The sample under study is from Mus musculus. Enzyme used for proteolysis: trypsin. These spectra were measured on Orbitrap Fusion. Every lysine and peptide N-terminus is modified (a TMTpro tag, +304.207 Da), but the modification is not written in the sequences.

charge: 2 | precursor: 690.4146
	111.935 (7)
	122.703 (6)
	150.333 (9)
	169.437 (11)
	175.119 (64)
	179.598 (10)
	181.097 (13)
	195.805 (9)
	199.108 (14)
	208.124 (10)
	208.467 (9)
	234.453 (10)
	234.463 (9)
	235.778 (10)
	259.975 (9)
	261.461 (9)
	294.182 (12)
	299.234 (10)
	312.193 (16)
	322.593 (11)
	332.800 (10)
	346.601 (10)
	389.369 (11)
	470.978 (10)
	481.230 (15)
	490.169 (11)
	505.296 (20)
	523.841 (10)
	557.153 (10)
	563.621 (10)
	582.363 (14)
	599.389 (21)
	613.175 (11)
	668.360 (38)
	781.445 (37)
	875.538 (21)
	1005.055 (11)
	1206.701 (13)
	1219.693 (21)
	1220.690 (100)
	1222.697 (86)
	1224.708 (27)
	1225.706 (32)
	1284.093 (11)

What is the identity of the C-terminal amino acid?
Arginine, symbol R.

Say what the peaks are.
y1 (175.119), y5 (599.389), y7 (875.538), b2 (505.296), b3 (668.360), b4 (781.445), y5-NH3 (582.363), IPT-H2O internal (294.182), IPT internal (312.193)

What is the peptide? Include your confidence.
AEYIPTIIR
Confidence: 99%

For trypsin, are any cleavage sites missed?
The peptide contains none.

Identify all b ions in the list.
b2, b3 and b4.

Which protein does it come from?
NMDA receptor synaptonuclear signaling and neuronal migration factor (Nsmf, Q99NF2), residues 360 to 368.

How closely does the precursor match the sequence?
Since the calculated m/z is 690.4145, the error works out to +0.1 ppm.